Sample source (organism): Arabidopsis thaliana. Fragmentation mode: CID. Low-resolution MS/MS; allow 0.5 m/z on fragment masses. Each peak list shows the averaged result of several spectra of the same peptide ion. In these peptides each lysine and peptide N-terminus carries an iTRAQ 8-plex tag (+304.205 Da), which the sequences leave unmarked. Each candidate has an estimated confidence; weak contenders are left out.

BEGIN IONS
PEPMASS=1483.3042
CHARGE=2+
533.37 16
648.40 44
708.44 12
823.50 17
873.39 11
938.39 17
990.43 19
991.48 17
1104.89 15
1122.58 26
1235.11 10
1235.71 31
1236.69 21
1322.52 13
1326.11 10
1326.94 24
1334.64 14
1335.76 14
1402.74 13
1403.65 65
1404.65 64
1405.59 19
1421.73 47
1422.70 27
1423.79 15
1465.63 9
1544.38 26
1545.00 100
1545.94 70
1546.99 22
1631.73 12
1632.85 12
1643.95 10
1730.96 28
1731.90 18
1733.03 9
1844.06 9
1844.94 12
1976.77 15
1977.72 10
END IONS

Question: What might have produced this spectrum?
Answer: LDDGSVVNMSVPIVLAIDDEQK (99%)

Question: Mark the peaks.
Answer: 533.37 -> b2, 648.40 -> b3, 708.44 -> y3, 823.50 -> y4, 873.39 -> b6-H2O, 938.39 -> y5, 990.43 -> b7, 1122.58 -> y7, 1235.71 -> y8, 1236.69 -> y8 M+1, 1334.64 -> y9, 1335.76 -> y9 M+1, 1403.65 -> b11-H2O, 1404.65 -> b11-H2O M+1, 1421.73 -> b11, 1422.70 -> b11 M+1, 1545.00 -> y11, 1545.94 -> y11 M+1, 1643.95 -> y12, 1730.96 -> b14 or y13, 1844.06 -> b15, 1844.94 -> y14-NH3

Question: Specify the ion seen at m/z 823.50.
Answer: m/z 823.50 is labelled y4, which refers to the last 4 residues (DEQK), charge 1+.